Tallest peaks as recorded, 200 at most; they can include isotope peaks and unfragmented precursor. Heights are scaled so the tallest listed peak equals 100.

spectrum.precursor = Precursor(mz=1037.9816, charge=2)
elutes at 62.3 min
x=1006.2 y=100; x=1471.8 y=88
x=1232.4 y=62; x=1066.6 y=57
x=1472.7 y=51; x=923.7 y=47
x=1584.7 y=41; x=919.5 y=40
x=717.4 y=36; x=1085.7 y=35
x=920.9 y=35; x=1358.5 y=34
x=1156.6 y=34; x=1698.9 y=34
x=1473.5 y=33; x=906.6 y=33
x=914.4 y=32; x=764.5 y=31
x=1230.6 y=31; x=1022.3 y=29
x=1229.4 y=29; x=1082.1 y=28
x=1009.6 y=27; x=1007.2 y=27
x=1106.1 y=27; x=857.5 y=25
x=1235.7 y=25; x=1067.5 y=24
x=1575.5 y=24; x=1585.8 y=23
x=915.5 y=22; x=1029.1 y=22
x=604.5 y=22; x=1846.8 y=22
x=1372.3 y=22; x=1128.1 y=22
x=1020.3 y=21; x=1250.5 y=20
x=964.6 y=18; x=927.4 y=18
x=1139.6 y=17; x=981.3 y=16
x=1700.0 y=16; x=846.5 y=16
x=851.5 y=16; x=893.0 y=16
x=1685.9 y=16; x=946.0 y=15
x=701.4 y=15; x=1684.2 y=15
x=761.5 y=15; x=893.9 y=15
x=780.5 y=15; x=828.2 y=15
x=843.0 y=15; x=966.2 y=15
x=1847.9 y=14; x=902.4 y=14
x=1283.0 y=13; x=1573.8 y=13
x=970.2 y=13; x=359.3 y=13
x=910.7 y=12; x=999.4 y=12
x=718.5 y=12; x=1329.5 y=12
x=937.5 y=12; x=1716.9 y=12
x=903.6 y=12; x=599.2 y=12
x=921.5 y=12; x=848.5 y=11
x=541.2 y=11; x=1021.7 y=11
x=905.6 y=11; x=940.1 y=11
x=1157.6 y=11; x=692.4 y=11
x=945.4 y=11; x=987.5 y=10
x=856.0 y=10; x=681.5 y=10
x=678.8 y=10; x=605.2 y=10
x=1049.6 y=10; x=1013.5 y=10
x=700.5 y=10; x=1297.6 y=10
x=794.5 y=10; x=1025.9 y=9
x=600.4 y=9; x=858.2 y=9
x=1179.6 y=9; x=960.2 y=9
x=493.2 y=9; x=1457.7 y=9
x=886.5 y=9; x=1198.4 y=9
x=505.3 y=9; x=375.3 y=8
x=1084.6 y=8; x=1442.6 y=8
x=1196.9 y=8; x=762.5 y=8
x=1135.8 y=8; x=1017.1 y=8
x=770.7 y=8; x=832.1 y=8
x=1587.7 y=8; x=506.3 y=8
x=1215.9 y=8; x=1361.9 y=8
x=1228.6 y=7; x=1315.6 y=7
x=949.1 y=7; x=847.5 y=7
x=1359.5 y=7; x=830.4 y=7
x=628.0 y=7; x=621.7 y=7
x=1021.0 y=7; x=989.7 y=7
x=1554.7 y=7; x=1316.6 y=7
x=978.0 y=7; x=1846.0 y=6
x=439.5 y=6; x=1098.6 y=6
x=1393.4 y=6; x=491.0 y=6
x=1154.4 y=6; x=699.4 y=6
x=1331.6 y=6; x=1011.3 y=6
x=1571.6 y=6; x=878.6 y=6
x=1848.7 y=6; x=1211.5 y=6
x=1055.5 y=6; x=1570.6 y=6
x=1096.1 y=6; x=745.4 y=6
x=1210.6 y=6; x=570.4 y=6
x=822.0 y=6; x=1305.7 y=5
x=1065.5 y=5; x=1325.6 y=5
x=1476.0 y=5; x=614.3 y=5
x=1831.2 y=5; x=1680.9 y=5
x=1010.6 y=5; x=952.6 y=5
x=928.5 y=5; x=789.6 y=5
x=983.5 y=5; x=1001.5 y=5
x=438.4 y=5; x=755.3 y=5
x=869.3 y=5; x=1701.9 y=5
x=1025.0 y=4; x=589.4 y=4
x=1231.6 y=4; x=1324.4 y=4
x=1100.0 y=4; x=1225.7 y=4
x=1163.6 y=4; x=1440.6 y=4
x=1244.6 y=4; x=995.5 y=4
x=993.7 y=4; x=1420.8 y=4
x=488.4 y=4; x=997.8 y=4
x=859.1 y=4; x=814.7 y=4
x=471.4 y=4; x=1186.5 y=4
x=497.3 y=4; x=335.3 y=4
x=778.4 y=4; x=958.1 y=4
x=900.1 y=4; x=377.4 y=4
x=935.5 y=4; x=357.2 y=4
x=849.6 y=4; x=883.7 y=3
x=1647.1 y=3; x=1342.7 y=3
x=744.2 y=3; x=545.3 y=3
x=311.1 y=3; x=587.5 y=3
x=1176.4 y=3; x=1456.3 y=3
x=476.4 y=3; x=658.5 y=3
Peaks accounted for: 1471.8 (b12), 1066.6 (b9), 1472.7 (b12 13C), 923.7 (b15(2+)), 1584.7 (b13), 919.5 (b8), 717.4 (y6), 1358.5 (b11), 1156.6 (y9), 1698.9 (b14), 1009.6 (y8), 1067.5 (b9 13C), 1585.8 (b13 13C), 1029.1 (prec-18(2+)), 964.6 (y16(2+)), 1700.0 (b14 13C), 846.5 (y7), 1685.9 (y14), 761.5 (b6), 902.4 (b8-17), 718.5 (y6 13C), 848.5 (b7), 1157.6 (y9 13C), 1297.6 (y11-17), 505.3 (b4), 1442.6 (y12), 762.5 (b6 13C), 847.5 (y7 13C), 1359.5 (b11 13C), 830.4 (b7-18), 1846.0 (b15), 699.4 (y6-18), 1210.6 (y10-17), 1680.9 (b14-18), 1010.6 (y8 13C), 488.4 (b4-17), 849.6 (b7 13C)
Peptide: FNKDQQSAFYEILNM[+15.9949]PN
Certainty: 0.90
Close rivals: FNKDQQSAFYEILNMP[+15.9949]N (confidence 0.10)
Too few site-determining ions to place the modification firmly.
Modified residues: oxidation on M15 | Molecular formula: C92H135N23O30S | Mass error: +1.0 ppm | Share of listed intensity explained: 30% | From protein: Immunoglobulin G-binding protein A (spa, P38507) | Taxon: Staphylococcus aureus | Residues the ladder does not order: N2-K3, P16-N17

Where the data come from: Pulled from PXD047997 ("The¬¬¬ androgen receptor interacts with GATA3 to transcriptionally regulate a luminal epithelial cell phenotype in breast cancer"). The sample analysed here came from Homo sapiens. Recorded for this sample: material: breast cancer cell line chromatin; extract: chromatin immunoprecipitation (RIME). Digestion was done with trypsin. Peptides were fragmented with CID and the spectra were recorded on LTQ Orbitrap Velos. Fragment m/z values are accurate only to about 0.5.